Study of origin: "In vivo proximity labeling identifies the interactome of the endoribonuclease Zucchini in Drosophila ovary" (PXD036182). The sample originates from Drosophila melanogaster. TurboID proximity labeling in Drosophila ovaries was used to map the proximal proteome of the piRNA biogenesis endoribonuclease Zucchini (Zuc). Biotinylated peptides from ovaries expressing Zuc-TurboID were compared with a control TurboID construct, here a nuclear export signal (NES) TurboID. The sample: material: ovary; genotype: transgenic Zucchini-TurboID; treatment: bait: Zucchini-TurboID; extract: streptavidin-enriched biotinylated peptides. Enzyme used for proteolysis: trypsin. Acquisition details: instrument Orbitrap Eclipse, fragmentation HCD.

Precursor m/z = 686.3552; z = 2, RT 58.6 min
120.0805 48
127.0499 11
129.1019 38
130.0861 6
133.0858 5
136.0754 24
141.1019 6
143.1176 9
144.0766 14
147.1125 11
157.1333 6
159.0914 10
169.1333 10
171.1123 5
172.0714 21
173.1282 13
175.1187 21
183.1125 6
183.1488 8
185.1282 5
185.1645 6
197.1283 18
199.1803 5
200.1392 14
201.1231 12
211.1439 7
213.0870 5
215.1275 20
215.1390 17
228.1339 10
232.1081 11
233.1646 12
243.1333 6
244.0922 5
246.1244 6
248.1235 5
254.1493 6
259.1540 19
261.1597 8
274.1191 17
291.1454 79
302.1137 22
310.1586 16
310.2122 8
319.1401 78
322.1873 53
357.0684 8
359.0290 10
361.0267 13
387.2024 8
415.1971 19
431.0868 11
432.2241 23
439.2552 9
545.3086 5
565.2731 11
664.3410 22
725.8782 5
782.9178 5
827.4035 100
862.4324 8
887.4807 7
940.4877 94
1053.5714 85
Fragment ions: F immonium (120.0805), Y immonium (136.0754), a1 (144.0766), b1 (172.0714), y1 (175.1187), internal VQ-CO (200.1392), internal VQ (228.1339), internal FL-CO (233.1646), internal QD (244.0922), internal FL (261.1597), a2 (291.1454), b2-NH3 (302.1137), b2 (319.1401), y2 (322.1873), b3-NH3 (415.1971), b3 (432.2241), b4 (545.3086), y4 (565.2731), y5 (664.3410), y6 (827.4035), y7 (940.4877), y8 (1053.5714)
Leading candidate: (+57.02)-NFLIYVQDFR (moderate, 75%); anything else (very weak, 25%)